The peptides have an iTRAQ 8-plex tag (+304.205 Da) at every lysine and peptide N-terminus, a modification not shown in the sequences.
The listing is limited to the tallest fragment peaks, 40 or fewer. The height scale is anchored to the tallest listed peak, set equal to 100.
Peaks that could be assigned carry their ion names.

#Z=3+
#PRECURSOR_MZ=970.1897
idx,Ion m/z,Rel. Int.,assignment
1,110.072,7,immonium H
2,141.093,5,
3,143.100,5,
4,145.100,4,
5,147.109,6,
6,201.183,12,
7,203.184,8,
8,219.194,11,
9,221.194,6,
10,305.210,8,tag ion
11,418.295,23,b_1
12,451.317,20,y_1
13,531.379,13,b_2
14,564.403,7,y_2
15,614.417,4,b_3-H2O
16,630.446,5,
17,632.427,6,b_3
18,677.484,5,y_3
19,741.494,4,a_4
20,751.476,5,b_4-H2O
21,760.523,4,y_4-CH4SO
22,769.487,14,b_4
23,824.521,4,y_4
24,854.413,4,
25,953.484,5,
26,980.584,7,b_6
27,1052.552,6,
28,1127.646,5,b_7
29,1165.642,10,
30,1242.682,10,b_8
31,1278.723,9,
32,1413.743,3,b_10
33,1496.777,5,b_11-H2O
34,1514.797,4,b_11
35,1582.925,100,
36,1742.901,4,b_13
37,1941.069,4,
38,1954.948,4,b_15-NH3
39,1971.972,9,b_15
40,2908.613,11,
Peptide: IITHPNFN(+0.98)GNTLDNDIM(+15.99)LIK
Match probability: 98%
Modified residues: deamidation on N8 and oxidation on M17 | Theoretical neutral mass: 2907.5626 Da | Error: -5.3 ppm | Intensity explained: 45% | From protein: Trypsin (P00761) | Residues the ladder does not order: P5-N6, G9-N10, L12-D13, N14-D15

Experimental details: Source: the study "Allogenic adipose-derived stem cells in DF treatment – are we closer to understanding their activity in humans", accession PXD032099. This sample is of Homo sapiens origin. Protease used: trypsin. Tandem mass spectra were obtained on Q Exactive. The software merged each recognised isotope cluster into one peak at charge 1.